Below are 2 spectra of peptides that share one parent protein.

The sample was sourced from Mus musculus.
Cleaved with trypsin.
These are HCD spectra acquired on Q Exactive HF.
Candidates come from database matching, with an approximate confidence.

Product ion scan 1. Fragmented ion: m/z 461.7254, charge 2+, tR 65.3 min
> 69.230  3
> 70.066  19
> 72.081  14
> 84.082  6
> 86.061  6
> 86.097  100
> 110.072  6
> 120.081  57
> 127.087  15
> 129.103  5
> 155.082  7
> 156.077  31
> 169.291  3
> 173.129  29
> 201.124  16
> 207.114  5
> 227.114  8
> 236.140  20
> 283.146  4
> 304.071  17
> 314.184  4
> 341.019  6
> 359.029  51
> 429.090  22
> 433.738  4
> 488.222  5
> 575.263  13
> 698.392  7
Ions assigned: [(156.077, "y1 +H"), (227.114, "y2 +A"), (488.222, "y4 +NF"), (575.263, "y5 +S"), (201.124, "b2 +LS"), (173.129, "a2"), (86.097, "immonium L/I"), (110.072, "immonium H"), (120.081, "immonium F")]
Likeliest peptide: LSFSNFAH
Reliability: secure
Other possibilities: n/a

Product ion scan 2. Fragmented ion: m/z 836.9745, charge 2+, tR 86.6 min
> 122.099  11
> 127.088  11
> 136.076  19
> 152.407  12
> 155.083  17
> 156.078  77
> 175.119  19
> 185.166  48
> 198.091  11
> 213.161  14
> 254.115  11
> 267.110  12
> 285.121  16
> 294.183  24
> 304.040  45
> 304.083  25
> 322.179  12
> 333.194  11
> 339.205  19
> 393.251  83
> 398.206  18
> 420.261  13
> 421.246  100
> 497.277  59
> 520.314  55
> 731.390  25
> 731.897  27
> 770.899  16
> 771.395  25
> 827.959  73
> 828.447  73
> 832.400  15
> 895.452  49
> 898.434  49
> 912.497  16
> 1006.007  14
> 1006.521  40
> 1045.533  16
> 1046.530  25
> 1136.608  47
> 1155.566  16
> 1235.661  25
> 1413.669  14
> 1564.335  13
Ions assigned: [(156.078, "y1 +H"), (285.121, "y2 +E"), (398.206, "y3 +L"), (497.277, "y4 +V"), (1136.608, "y10"), (339.205, "b3 +QPL"), (267.110, "y2-H2O"), (322.179, "b3-NH3"), (420.261, "b4-H2O"), (421.246, "b4-NH3"), (520.314, "b5-NH3"), (827.959, "p-H2O 2+"), (185.166, "int(LV-CO)"), (213.161, "int(LV)")]
Likeliest peptide: QPLVVLQGNNIVLEH
Reliability: secure
Other possibilities: n/a

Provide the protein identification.
Basement membrane-specific heparan sulfate proteoglycan core protein (Hspg2, Q05793).